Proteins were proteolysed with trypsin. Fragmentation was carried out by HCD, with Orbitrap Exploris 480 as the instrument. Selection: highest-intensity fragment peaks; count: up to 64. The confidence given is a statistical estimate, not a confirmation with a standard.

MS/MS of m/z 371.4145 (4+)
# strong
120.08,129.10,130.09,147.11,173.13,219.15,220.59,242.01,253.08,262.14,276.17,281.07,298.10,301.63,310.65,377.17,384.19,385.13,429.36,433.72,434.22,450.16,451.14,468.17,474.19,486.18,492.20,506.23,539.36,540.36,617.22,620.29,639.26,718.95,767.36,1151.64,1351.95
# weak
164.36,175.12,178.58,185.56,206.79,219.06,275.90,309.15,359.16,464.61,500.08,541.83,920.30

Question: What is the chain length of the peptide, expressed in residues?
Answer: Residue count: 12.

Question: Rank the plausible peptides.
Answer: C[+57.0215]HSTMVFKDDDK
Confidence: 0.99

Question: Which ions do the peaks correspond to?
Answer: 120.08 -> immonium F | 129.10 -> y1-H2O | 130.09 -> y1-NH3 | 147.11 -> y1 | 262.14 -> y2 | 276.17 -> internal FK | 298.10 -> b2 | 310.65 -> y5++ | 359.16 -> y3-H2O | 377.17 -> y3 | 384.19 -> y6++ | 385.13 -> b3 | 433.72 -> y7++ | 468.17 -> b4-H2O | 474.19 -> y4-H2O | 486.18 -> b4 | 492.20 -> y4 | 506.23 -> internal FKDD | 617.22 -> b5 | 620.29 -> y5 | 767.36 -> y6

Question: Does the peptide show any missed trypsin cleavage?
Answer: No cut occurred after K8, so the count is 1.

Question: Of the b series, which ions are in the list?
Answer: b2, b3, b4 and b5.

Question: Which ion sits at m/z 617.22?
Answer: What appears at m/z 617.22 is b5, namely the first 5 residues (CHSTM), charge 1+.

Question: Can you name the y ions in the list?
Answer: y1, y2, y3, y4, y5, y6 and y7.